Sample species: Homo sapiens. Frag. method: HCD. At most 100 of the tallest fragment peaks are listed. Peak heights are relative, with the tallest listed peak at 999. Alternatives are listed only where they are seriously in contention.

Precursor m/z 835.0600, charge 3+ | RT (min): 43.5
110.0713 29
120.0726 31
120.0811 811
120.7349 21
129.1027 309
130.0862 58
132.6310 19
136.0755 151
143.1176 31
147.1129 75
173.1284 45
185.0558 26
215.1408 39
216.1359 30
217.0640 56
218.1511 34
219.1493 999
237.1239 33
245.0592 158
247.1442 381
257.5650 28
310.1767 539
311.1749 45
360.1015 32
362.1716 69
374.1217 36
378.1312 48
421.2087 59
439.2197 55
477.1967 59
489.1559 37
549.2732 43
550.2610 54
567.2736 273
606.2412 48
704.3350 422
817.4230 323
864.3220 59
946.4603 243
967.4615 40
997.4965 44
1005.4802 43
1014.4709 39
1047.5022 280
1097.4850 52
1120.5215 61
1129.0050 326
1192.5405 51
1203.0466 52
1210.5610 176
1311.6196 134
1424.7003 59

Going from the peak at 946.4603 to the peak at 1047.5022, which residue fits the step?
That is a gap of 101.0419, so it matches threonine (T) (residue mass 101.0477).

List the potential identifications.
VFDDEEESKLTYTEIHQEYK
Posterior probability: 90%

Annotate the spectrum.
110.0713	imm. H
120.0811	imm. F
129.1027	y1-H2O
130.0862	y1-NH3
136.0755	imm. Y
147.1129	y1
215.1408	int LT
216.1359	int SK
219.1493	a2
247.1442	b2
310.1767	y2
360.1015	int DDE
362.1716	b3
374.1217	int DEE
378.1312	int FDD
421.2087	y3-H2O
439.2197	y3
477.1967	b4
549.2732	y4-H2O
550.2610	y4-NH3
567.2736	y4
606.2412	b5
704.3350	y5
817.4230	y6
864.3220	b7
946.4603	y7
1005.4802	y16-NH3^2+
1047.5022	y8
1097.4850	b18^2+
1129.0050	y18^2+
1192.5405	b10
1210.5610	y9
1311.6196	y10
1424.7003	y11